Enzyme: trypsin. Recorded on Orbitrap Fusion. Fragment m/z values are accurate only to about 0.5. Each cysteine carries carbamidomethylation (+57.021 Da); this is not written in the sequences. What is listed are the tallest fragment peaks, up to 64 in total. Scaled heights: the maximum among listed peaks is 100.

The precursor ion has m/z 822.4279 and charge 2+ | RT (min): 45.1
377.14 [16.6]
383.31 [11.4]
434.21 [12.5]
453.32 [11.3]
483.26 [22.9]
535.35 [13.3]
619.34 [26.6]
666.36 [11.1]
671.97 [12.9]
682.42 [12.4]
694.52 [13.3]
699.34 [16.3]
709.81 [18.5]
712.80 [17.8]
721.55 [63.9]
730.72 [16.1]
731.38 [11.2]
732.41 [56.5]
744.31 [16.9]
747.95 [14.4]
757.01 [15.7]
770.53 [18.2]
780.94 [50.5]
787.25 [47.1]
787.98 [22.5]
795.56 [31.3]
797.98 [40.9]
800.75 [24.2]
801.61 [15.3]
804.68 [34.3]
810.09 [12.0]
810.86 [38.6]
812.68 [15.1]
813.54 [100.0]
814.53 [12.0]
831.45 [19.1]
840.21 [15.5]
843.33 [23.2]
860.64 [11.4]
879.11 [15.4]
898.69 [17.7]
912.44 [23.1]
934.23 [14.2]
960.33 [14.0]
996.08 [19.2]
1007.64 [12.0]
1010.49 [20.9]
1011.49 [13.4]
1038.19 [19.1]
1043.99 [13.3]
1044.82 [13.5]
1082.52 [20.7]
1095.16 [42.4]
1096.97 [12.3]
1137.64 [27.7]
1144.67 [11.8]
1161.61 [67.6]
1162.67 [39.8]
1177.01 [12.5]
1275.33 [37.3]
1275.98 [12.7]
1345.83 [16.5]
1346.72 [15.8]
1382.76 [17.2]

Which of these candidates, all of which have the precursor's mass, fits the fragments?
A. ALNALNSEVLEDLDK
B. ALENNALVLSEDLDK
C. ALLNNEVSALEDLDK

The answer is A.

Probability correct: 99%
Matched peaks: y(10) at 1161.61; y(13)-H2O^2+ at 721.55; y(6) at 732.41; y(14)^2+ at 787.25; y(10) isotope at 1162.67; b(11)-NH3 at 1137.64; y(5) at 619.34; b(9) at 912.44; b(5) at 483.26; y(7) at 831.45; b(13) at 1382.76; y(12) at 1345.83; y(12) isotope at 1346.72; b(10)-H2O at 1007.64; b(7)-H2O at 666.36